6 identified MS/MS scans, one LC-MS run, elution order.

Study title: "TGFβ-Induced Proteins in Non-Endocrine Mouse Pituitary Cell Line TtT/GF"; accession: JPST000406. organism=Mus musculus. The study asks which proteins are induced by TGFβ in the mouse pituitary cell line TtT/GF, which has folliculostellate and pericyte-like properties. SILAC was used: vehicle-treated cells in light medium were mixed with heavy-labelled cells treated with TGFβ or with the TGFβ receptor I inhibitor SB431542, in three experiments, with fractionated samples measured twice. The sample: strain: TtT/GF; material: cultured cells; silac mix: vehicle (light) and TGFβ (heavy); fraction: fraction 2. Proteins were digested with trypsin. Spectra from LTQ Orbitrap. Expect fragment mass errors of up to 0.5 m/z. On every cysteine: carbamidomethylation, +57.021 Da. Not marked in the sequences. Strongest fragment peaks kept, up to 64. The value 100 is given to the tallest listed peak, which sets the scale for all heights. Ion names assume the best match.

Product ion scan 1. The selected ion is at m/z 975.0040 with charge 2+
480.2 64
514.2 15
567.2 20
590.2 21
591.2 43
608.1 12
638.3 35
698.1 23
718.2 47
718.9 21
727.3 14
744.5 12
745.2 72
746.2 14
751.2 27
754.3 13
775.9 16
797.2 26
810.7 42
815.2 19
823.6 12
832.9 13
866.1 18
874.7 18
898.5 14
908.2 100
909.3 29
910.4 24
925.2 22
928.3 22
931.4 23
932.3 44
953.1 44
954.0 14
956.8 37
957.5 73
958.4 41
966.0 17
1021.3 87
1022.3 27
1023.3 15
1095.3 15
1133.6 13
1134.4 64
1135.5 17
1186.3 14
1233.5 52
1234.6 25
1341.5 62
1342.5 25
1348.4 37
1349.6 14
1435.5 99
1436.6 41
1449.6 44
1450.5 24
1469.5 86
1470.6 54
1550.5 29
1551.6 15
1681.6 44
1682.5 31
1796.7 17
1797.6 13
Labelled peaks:
mz,ion
480.2,y(4)
608.1,y(5) +Q
745.2,y(6) +H
908.2,y(7) +Y
1021.3,y(8) +L
1134.4,y(9) +I
1233.5,y(10) +V
1348.4,y(11) +D
1449.6,y(12) +T
810.7,y(14) 2+ +GL
874.7,y(15) 2+ +E
815.2,b(8)
928.3,b(9) +I
1341.5,b(12) +LYH
1469.5,b(13) +Q
1681.6,b(15) +PD
1796.7,b(16) +D
590.2,y(5)-H2O
698.1,b(7)-H2O
797.2,b(8)-H2O
966.0,prec-H2O 2+
746.2,y(6) isotope
909.3,y(7) isotope
1022.3,y(8) isotope
1135.5,y(9) isotope
1234.6,y(10) isotope
1342.5,b(12) isotope
1450.5,y(12) isotope
1470.6,b(13) isotope
1682.5,b(15) isotope
1797.6,b(16) isotope
Peptide candidates:
1) VTEGLTDVILYHQPDDK(+6) (0.99)
Mass error: +2.5 ppm

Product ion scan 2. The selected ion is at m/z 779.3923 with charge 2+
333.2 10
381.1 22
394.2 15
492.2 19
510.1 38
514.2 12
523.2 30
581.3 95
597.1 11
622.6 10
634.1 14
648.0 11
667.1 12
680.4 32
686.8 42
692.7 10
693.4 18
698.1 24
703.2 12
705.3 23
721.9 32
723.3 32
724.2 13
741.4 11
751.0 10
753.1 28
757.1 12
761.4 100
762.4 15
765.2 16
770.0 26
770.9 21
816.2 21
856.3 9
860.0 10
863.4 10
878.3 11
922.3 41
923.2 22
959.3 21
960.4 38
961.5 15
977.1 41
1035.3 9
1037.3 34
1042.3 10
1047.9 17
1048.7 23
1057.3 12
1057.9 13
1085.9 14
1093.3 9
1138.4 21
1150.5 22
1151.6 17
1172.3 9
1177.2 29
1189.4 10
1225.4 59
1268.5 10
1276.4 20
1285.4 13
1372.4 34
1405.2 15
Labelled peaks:
mz,ion
381.1,y(3) +VEK(+6)
510.1,y(4) +E
581.3,y(5) +A
680.4,y(6) +V
922.3,y(8) +EL
1037.3,y(9) +D
1138.4,y(10) +T
1225.4,y(11) +S
1372.4,y(12) +F
686.8,y(12) 2+
751.0,y(13) 2+ +Q
765.2,b(7)
878.3,b(8) +L
977.1,b(9) +V
1177.2,b(11) +AE
1276.4,b(12) +V
492.2,y(4)-H2O
959.3,b(9)-H2O
770.0,prec-H2O 2+
923.2,y(8) isotope
Peptide candidates:
1) GQFSTDELVAEVEK(+6) (0.99)
Mass error: +2.2 ppm

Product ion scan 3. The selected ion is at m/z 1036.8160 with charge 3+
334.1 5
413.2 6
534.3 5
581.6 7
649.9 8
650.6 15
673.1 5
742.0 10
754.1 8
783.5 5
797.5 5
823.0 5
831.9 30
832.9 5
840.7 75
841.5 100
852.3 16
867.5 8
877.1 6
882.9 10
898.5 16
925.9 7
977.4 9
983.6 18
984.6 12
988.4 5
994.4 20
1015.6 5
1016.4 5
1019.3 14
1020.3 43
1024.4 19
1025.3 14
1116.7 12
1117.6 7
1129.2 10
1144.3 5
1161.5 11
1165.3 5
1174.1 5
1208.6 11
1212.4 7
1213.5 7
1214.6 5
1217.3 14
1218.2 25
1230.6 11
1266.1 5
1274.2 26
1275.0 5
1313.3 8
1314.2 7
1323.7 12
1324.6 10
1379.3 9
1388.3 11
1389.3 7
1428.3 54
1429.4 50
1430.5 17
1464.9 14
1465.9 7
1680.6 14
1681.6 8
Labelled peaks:
mz,ion
852.3,y(7)
1024.4,y(9) +GD
1161.5,y(10) +H
742.0,y(13) 2+ +GTY
1680.6,y(15) +PT
840.7,y(15) 2+
898.5,y(16) 2+ +D
983.6,y(18) 2+ +GI
1116.7,y(20) 2+ +EH
1174.1,y(21) 2+ +D
1217.3,y(22) 2+ +S
1274.2,y(23) 2+ +I
1323.7,y(24) 2+ +V
882.9,y(24) 3+
1388.3,y(25) 2+ +E
925.9,y(25) 3+
334.1,b(2) +FW
1313.3,b(11)
1428.3,b(12) +D
1129.2,b(20) 2+
1464.9,b(26) 2+
831.9,y(15)-H2O 2+
1208.6,y(22)-H2O 2+
1379.3,y(25)-H2O 2+
988.4,b(8)-H2O
1025.3,y(9) isotope
1314.2,b(11) isotope
1429.4,b(12) isotope
1681.6,y(15) isotope
Peptide candidates:
1) FWEVISDEHGIDPTGTYHGDSDLQLDR(+6) (0.99)
Mass error: +1.9 ppm

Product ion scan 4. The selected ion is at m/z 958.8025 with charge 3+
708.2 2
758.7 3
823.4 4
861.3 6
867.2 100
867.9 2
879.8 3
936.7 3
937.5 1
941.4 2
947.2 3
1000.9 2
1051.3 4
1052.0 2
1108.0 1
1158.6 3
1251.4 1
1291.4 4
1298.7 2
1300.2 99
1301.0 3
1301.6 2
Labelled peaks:
mz,ion
823.4,y(14) 2+
879.8,y(15) 2+ +L
936.7,y(16) 2+ +I
1158.6,y(20) 2+
1300.2,y(23) 2+ +PGE
867.2,y(23) 3+
Peptide candidates:
1) FQPGETLTEILETPATNEQEAEHQR(+6) (0.90)
Mass error: +2.8 ppm

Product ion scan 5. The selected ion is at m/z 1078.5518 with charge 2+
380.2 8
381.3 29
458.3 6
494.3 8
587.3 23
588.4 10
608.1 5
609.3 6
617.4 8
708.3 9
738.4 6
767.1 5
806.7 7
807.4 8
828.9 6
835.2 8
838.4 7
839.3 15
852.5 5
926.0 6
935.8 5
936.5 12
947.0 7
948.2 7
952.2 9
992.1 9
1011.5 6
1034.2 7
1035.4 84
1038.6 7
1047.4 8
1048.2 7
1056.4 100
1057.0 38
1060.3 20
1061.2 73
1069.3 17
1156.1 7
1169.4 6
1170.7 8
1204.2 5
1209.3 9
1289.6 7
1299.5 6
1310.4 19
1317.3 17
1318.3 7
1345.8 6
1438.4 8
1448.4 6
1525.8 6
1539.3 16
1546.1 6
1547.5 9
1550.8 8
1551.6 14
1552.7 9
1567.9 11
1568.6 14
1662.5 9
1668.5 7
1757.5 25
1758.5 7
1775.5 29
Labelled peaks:
mz,ion
494.3,y(4)
839.3,y(7) +TED
952.2,y(8) +I
1209.3,y(10) +QE
1310.4,y(11) +T
1438.4,y(12) +Q
1539.3,y(13) +T
1668.5,y(14) +E
835.2,y(14) 2+
948.2,y(16) 2+ +LN
947.0,b(8)
1204.2,b(10) +QE
1317.3,b(11) +I
1547.5,b(13) +TE
1662.5,b(14) +D
1775.5,b(15) +I
1299.5,b(11)-H2O
1757.5,b(15)-H2O
1069.3,prec-H2O 2+
1318.3,b(11) isotope
Peptide candidates:
1) LFLNETQTQEITEDIPMK(+6) (0.99)
Mass error: +3.5 ppm

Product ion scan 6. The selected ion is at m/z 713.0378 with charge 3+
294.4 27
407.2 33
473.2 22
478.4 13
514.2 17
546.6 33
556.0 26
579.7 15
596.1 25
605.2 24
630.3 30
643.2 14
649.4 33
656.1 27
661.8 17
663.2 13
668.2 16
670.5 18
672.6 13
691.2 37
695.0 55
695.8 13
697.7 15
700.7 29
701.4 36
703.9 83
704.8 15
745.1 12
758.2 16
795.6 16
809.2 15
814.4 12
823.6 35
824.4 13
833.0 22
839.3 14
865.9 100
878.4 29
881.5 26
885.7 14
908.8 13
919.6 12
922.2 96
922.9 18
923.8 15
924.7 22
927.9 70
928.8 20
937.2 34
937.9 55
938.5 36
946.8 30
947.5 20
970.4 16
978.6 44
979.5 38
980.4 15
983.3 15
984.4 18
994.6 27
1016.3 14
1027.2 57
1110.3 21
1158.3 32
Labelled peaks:
mz,ion
407.2,y(3) +ILR(+6)
478.4,y(4) +A
649.4,y(6) +GN
878.4,y(8) +ND
556.0,y(10) 2+ +MT
605.2,y(11) 2+ +V
661.8,y(12) 2+ +I
833.0,y(16) 2+
946.8,y(18) 2+ +LD
473.2,b(4)
701.4,b(6) +PM
758.2,b(7) +G
514.2,b(10) 2+ +GIV
1158.3,b(11) +M
579.7,b(11) 2+
630.3,b(12) 2+ +T
745.1,b(14) 2+ +ND
865.9,b(17) 2+ +GNA
922.2,b(18) 2+ +I
Peptide candidates:
1) MLLDPMGGIVMTNDGNAILR(+6) (0.99)
Mass error: +3.7 ppm